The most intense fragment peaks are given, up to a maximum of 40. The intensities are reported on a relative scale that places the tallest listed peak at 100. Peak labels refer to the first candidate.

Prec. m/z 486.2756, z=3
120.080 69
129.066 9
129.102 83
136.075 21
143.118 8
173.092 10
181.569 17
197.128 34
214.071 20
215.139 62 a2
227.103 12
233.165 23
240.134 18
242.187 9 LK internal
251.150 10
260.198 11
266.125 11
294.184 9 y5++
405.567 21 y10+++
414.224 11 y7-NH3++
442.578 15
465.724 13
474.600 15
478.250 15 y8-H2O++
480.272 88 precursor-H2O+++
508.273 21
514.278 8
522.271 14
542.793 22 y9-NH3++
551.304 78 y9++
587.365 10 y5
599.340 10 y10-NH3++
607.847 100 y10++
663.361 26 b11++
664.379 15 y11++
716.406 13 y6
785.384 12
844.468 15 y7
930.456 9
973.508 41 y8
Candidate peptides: {"EILKEQENRKGL": 0.99}
PTMs: none
Calculated mass: 1455.8045 Da
Precursor error: +0.3 ppm
Share of listed intensity explained: 54%
Backbone bonds with an ion: 8 of 11
Taxon: Homo sapiens
Precursor neutral mass: 1455.805 Da
Peptide ends: one end was not made by the enzyme
Residues whose order the peaks leave open: N8-G11

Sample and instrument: The sample analysed here came from Homo sapiens. Sarkosyl-insoluble, pronase-treated TDP-43 filaments dissolved in HFIP, reduced, alkylated, chymotrypsin-digested, STAGE-tip fractionated; nanoLC C18 (HSS T3) on Orbitrap Eclipse, DDA HCD MS2. The protease used was chymotrypsin. The instrument in this experiment was Orbitrap Eclipse; ions were fragmented by HCD.